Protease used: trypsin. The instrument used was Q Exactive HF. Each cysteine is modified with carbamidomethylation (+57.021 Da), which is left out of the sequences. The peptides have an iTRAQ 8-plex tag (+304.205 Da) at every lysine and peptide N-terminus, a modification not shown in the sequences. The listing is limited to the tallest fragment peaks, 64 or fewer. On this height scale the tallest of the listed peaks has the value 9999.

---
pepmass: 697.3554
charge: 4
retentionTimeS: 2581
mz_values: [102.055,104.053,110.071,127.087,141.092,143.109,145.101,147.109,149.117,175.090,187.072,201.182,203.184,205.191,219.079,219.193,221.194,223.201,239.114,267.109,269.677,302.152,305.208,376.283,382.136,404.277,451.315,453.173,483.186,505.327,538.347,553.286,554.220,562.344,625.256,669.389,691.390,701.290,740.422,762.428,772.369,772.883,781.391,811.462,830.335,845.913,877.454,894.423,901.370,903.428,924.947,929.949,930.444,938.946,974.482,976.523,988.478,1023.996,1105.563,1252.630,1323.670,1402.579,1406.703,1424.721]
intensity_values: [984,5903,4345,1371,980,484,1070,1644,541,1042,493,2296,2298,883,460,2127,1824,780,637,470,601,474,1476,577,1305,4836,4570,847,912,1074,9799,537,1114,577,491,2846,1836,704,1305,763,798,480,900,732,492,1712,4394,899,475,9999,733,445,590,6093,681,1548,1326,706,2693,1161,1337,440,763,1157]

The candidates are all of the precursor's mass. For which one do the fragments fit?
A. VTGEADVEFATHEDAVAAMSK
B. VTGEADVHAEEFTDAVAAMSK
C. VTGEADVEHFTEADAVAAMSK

Best fit: A

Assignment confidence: 99%
Peaks accounted for: Imm-E = 102.055 | Imm-M = 104.053 | Imm-H = 110.071 | GE internal = 187.072 | MS internal = 219.079 | TH internal = 239.114 | HE internal = 267.109 | y2++ = 269.677 | a1 = 376.283 | HED internal = 382.136 | b1 = 404.277 | y1 = 451.315 | HEDA internal = 453.173 | b2 = 505.327 | y2 = 538.347 | b3 = 562.344 | y3 = 669.389 | b4 = 691.390 | y4 = 740.422 | b5 = 762.428 | b12++ = 781.391 | y5 = 811.462 | b13++ = 845.913 | b6 = 877.454 | b14-H2O++ = 894.423 | b14++ = 903.428 | b15++ = 938.946 | b7 = 976.523 | b16++ = 988.478 | b17++ = 1023.996 | b8 = 1105.563 | b9 = 1252.630 | b10 = 1323.670 | b11-H2O = 1406.703 | b11 = 1424.721